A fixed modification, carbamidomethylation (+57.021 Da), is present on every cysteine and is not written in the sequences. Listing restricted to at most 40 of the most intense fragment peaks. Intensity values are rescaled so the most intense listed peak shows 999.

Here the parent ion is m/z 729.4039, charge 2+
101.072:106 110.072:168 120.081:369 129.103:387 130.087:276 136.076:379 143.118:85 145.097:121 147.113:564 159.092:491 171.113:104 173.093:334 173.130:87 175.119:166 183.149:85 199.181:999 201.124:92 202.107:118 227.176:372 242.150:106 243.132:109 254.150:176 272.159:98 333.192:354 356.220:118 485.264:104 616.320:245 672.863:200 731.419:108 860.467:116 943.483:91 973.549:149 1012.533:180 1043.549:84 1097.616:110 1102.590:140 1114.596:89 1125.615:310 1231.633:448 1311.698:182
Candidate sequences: {"LIEELERELWK": "almost certain"}
Formula: C67H108N16O20; Precursor error: +0.5 ppm; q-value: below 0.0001; From protein: Glutaredoxin 2 (Esi_0256_0009, D7FTR2); Location: 169-179; Taxon: Ectocarpus siliculosus; Order not fixed by the main ion series: R7-E8
Identified fragments: 147.113 y1; 333.192 y2; 731.419 y5; 860.467 y6; 973.549 y7; 1102.590 y8; 1231.633 y9; 616.320 y9 2+; 672.863 y10 2+; 227.176 b2; 356.220 b3; 485.264 b4; 1012.533 b8; 1125.615 b9; 1311.698 b10; 129.103 y1-H2O; 130.087 y1-NH3; 199.181 a2; 1097.616 a9; 243.132 internal IE; 159.092 imm(W)

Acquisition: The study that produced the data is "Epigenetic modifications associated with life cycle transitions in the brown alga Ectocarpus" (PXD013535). The sample under study is from Ectocarpus siliculosus. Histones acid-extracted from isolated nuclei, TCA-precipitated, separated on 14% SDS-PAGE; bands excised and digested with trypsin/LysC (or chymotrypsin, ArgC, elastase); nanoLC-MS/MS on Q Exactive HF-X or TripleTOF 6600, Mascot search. Sample conditions: strain: Ec32; material: histones from isolated nuclei; extract: acid-extracted histones, SDS-PAGE gel band, protease digest. Proteolysis was carried out with trypsin. The peptide ions were fragmented by HCD; the mass spectrometer was Q Exactive HF-X.